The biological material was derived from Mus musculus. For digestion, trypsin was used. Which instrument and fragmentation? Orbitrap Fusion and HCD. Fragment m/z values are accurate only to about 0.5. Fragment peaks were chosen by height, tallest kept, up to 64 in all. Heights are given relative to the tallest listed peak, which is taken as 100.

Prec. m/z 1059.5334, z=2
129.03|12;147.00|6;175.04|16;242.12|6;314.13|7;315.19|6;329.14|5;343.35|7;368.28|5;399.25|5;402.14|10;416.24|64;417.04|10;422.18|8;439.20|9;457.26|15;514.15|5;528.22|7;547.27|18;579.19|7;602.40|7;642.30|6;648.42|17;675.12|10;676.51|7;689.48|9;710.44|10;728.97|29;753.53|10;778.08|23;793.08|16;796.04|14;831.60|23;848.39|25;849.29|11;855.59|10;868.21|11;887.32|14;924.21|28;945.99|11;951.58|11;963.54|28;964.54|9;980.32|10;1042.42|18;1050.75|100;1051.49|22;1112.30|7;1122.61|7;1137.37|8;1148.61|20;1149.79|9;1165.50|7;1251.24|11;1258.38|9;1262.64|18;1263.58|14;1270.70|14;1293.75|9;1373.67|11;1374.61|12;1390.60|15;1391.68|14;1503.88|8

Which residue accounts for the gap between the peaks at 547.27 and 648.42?
Difference 101.15, in line with threonine (T) (residue mass 101.05).

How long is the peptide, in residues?
Residue count: 21.

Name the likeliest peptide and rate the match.
ASLGQASIQNGKDSLTMPGSR (prob. 99%)

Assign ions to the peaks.
y1 175.04
b4 329.14
y4-17 399.25
y4 416.24
b5-18 439.20
b5 457.26
b6 528.22
y5 547.27
y6 648.42
b8-18 710.44
y15^2+ 796.04
y16^2+ 831.60
y8 848.39
y8 iso1 849.29
y18^2+ 924.21
y9 963.54
y9 iso1 964.54
parent-18^2+ 1050.75
y11 1148.61
y11 iso1 1149.79
y12 1262.64
y12 iso1 1263.58
b13 1270.70
y13-17 1373.67
y13 1390.60
y13 iso1 1391.68
y14 1503.88

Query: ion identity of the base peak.
m/z 1050.75 corresponds to parent-18^2+, i.e. the whole peptide after loss of water.

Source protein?
Serine/threonine-protein kinase MARK2 (Mark2, Q05512), residues 489 to 509.